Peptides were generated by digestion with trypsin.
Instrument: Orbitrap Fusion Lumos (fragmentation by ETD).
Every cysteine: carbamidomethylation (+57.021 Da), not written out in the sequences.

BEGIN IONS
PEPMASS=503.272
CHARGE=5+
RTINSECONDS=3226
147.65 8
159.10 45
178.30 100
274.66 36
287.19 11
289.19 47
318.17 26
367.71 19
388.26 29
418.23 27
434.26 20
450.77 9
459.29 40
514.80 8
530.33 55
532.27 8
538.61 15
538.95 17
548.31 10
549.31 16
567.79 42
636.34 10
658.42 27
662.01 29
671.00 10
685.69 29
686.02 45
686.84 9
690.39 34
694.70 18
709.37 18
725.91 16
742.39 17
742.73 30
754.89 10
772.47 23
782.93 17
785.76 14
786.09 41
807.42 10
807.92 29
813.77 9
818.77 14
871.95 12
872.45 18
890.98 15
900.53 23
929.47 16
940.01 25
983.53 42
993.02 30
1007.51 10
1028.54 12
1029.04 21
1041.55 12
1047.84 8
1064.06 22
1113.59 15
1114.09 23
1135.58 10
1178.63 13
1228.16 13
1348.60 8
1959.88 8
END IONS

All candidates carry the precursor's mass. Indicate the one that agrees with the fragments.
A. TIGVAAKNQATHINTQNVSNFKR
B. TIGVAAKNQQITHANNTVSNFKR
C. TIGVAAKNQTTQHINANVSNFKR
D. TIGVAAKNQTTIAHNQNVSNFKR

B (TIGVAAKNQQITHANNTVSNFKR).

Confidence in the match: 0.99
Assigned peaks:
159.10  z1
274.66  z4^2+
287.19  z2
289.19  c3
318.17  z5^2+
367.71  z6^2+
388.26  c4
418.23  z7^2+
434.26  z3
450.77  c9^2+
459.29  c5
514.80  c10^2+
530.33  c6
532.27  z9^2+
538.61  z14^3+
538.95  z14^3+ isotope
548.31  z4
549.31  z4+H
567.79  z10^2+
636.34  z5+H
658.42  c7
662.01  z17^3+
685.69  z18^3+
686.02  z18^3+ isotope
686.84  z12^2+
690.39  c13^2+
709.37  z19^3+
725.91  c14^2+
742.39  z20^3+
742.73  z20^3+ isotope
772.47  c8
782.93  c15^2+
785.76  c22^3+
807.42  z14^2+
900.53  c9
940.01  c18^2+
983.53  c19^2+
1114.09  c21^2+
1135.58  z10+H